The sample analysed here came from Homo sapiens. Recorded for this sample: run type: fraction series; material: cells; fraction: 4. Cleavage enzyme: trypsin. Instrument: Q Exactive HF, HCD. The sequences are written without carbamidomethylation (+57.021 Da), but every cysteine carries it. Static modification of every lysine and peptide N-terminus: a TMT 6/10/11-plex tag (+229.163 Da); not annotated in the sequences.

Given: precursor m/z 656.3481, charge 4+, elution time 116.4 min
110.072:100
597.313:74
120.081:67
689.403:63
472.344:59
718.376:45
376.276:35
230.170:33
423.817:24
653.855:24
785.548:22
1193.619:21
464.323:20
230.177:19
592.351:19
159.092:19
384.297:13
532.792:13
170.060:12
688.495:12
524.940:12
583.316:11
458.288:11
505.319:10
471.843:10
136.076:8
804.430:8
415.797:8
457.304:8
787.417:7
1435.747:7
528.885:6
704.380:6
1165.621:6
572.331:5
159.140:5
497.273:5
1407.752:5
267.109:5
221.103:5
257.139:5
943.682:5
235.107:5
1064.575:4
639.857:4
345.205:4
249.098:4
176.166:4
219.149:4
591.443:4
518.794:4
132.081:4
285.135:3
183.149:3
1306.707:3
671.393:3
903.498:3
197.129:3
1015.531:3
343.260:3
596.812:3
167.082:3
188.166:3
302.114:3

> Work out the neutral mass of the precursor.
2621.363 Da, which is the difference m/z − 1.00728 multiplied by 4.

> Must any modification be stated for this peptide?
No, there is none to report.

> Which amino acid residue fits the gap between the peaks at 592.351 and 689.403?
The gap comes to 97.052. The residue that fits is proline (P), residue mass 97.053.

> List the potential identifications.
VREFTMAEIEHFVDPSEK - 99%

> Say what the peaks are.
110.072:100 immonium H
597.313:74 b8++
120.081:67 immonium F
689.403:63 y4
472.344:59 none
718.376:45 b10++
376.276:35 y1
230.170:33 whole tag
423.817:24 none
653.855:24 b9++
785.548:22 none
1193.619:21 b8
464.323:20 none
230.177:19 none
592.351:19 y3
159.092:19 none
384.297:13 none
532.792:13 b7++
170.060:12 none
688.495:12 none
524.940:12 b11+++
583.316:11 none
458.288:11 none
505.319:10 y2
471.843:10 none
136.076:8 none
804.430:8 y5
415.797:8 none
457.304:8 none
787.417:7 none
1435.747:7 b10
528.885:6 none
704.380:6 none
1165.621:6 a8
572.331:5 none
159.140:5 none
497.273:5 b6++
1407.752:5 a10
267.109:5 internal EH
221.103:5 none
257.139:5 internal HF-CO
943.682:5 none
235.107:5 none
1064.575:4 b7
639.857:4 none
345.205:4 y4++
249.098:4 internal EH-H2O
176.166:4 none
219.149:4 none
591.443:4 none
518.794:4 none
132.081:4 none
285.135:3 internal HF
183.149:3 none
1306.707:3 b9
671.393:3 y4-H2O
903.498:3 y6
197.129:3 none
1015.531:3 none
343.260:3 none
596.812:3 none
167.082:3 none
188.166:3 none
302.114:3 none